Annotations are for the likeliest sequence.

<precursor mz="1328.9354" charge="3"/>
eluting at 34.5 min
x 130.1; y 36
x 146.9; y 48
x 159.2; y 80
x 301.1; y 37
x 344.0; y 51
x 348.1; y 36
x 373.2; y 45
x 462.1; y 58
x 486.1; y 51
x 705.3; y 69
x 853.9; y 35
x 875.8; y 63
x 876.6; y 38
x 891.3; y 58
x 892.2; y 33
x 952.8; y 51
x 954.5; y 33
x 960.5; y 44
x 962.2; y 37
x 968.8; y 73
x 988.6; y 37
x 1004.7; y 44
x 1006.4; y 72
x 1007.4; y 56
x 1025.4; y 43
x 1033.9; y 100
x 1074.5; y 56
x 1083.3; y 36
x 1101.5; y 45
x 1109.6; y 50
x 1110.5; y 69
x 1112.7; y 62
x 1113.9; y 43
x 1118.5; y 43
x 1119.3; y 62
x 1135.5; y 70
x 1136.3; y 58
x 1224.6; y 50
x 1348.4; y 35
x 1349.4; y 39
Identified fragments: 146.9 -> y1, 462.1 -> y4, 705.3 -> y6, 1006.4 -> y8, 1135.5 -> y9, 1348.4 -> y12, 1119.3 -> b10, 1349.4 -> b12, 875.8 -> b15²⁺, 968.8 -> b17²⁺, 1033.9 -> b18²⁺, 1083.3 -> b19²⁺, 1118.5 -> b20²⁺, 344.0 -> a3, 891.3 -> y7 or b8, 159.2 -> Imm-W, 1007.4 -> y8 13C, 1136.3 -> y9 13C
Best hit: IEEAVDHPVEETTNWADEVAAETVGGVEDWNEDTVK selected as M+1
Probability: 0.85
Mods: none
Formula: C171H255N43O67
Calculated monoisotopic mass: 3982.7868 Da
Matched intensity: 52%
Backbone bonds with an ion: 13 of 35
Measured neutral mass: 3983.784 Da (M+1 peak)
Order not fixed by the main ion series: I1-E10, E11-T12, T13-W15, A16-D17, A21-V24, G25-V27, D29-W30, N31-E32, D33-V35

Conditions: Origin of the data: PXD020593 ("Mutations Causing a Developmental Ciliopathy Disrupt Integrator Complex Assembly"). Species in the dataset: Drosophila melanogaster and Homo sapiens. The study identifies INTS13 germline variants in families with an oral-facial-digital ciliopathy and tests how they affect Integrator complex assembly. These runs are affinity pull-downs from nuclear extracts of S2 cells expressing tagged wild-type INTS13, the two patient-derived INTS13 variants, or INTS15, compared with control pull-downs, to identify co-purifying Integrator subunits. Conditions of this sample: strain: S2. The peptides result from digestion with trypsin. The data come from Orbitrap Fusion. The fragment scans are low resolution (about ±0.5 m/z).